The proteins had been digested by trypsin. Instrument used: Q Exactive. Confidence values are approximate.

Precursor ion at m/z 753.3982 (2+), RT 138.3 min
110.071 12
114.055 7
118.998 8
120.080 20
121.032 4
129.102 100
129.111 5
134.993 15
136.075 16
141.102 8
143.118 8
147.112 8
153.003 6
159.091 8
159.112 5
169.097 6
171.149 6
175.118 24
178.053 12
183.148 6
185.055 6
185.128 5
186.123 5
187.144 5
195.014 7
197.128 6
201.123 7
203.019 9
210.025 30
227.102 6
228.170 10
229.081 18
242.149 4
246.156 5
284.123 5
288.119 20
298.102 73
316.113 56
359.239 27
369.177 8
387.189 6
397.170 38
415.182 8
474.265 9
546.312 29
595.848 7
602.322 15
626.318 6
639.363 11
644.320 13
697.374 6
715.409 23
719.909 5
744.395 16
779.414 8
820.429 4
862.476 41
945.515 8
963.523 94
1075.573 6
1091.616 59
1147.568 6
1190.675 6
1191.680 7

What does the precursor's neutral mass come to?
With 1.00728 as the proton mass, (m/z − 1.00728) × 2 = 1504.782 Da.

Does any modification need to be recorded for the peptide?
Yes, this peptide has acetylation on the N-terminus.

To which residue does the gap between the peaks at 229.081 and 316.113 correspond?
The gap amounts to 87.032; the matching residue is serine (S) at residue mass 87.032.

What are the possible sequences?
1. (ac)-ADSVKTFLQDLAR: 99%

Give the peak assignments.
175.118: y1, 246.156: y2, 359.239: y3, 474.265: y4, 602.322: y5, 715.409: y6, 862.476: y7, 963.523: y8, 1091.616: y9, 546.312: y9(2+), 1190.675: y10, 595.848: y10(2+), 639.363: y11(2+), 114.055: b1, 229.081: b2, 316.113: b3, 415.182: b4, 644.320: b6, 1147.568: b10, 945.515: y8-H2O, 298.102: b3-H2O, 397.170: b4-H2O, 626.318: b6-H2O, 387.189: b7-H2O(2+), 288.119: a3, 744.395: p-H2O(2+), 185.128: internal LA, 228.170: internal VK, 242.149: internal LQ, 120.080: imm F, 129.111: imm R, 1191.680: y10 13C

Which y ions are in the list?
y1, y2, y3, y4, y5, y6, y7, y8, y9, y10 and y11.

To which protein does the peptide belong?
Etoposide-induced protein 2.4 homolog (EI24, O14681, Homo sapiens), residues 2 to 14.

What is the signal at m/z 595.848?
For m/z 595.848, the assignment is y10(2+): the last 10 residues (VKTFLQDLAR), charge 2+.